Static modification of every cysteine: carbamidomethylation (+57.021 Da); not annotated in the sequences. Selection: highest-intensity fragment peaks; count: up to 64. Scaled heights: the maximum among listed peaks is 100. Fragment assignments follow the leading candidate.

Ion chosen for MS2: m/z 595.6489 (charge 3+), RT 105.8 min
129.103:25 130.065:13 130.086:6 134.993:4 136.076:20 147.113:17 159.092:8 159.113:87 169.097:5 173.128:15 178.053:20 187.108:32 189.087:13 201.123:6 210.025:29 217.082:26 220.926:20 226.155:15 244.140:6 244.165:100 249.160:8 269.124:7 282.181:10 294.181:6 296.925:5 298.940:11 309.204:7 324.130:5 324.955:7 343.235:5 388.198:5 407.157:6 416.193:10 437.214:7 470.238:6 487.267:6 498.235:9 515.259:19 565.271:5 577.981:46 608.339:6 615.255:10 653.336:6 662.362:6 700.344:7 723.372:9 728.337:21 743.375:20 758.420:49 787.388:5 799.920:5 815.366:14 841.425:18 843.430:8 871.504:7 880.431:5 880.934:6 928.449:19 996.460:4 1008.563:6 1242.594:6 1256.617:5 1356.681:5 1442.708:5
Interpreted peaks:
y2: 244.165
a2: 159.113
y7: 758.420
b2: 187.108
y1-18: 129.103
imm(Y): 136.076
y13^2: 743.375
internal PGNFV: 515.259
y1: 147.113
y2-18: 226.155
internal SL-28: 173.128
internal PGNF: 416.193
b3-18: 282.181
y15^2: 843.430
internal DAHI: 437.214
internal PGN: 269.124
y8: 871.504
internal YQD: 407.157
y12-17^2: 653.336
y9: 1008.563
internal SL: 201.123
y1-17: 130.086
b2-18: 169.097
y14^2: 799.920
internal DAH: 324.130
b13: 1442.708
y3: 343.235
Call: VSLYQDAHIPGNFVPK
Reliability: almost certain, 99%
Modified residues: none | Calculated monoisotopic mass: 1783.9257 Da | Bond coverage: 9 of 15 | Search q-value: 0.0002 | Observed mass: 1783.925 Da | Order not shown by the fragments: Y4-A7, P10-F13

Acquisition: Sample: Arabidopsis thaliana. Recorded for this sample: material: flowers, immunoprecipitated. The protease used was trypsin. MS/MS acquired on Q Exactive.